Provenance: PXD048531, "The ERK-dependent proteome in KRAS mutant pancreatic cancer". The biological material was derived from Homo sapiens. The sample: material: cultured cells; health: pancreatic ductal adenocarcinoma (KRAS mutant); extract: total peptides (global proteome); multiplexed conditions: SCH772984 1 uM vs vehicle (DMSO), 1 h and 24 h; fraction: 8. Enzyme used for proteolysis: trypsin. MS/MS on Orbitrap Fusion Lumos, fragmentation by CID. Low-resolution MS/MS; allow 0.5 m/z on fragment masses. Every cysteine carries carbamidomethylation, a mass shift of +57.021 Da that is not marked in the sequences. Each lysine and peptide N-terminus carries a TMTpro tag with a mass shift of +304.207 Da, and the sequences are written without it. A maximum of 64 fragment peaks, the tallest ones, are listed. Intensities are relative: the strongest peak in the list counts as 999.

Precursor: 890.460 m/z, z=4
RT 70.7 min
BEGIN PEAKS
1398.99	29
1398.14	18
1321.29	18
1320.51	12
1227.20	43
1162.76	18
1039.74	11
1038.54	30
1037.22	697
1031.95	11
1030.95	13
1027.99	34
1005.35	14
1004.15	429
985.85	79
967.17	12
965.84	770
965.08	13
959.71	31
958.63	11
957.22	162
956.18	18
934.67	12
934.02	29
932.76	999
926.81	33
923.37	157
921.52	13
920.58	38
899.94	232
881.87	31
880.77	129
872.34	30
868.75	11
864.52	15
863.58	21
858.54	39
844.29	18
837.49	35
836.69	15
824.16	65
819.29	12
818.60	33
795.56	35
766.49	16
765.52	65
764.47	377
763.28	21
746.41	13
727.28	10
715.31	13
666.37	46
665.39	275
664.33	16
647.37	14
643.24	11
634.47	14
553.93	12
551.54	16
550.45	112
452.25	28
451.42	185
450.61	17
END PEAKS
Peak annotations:
451.42 → y(1)
550.45 → y(2)
665.39 → y(3)
764.47 → y(4)
863.58 → y(5)
920.58 → y(6)
795.56 → y(12)(2+)
824.16 → y(13)(2+)
957.22 → b(15)(2+)
1227.20 → b(20)(2+)
932.76 → b(24)(3+)
965.84 → b(25)(3+)
1004.15 → b(26)(3+)
1037.22 → b(27)(3+)
923.37 → b(6)-H2O
880.77 → y(14)(2+) or b(22)(3+)
452.25 → y(1) M+1
551.54 → y(2) M+1
666.37 → y(3) M+1
765.52 → y(4) M+1
864.52 → y(5) M+1
921.52 → y(6) M+1
Possible sequences:
1) EGHSPEGSTVTYHLLGPQEEGEGVVDVK	secure
Mods: only the fixed ones
Intensity explained: 82%
Bond coverage: 9 of 27
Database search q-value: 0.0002
Neutral mass: 3557.811 Da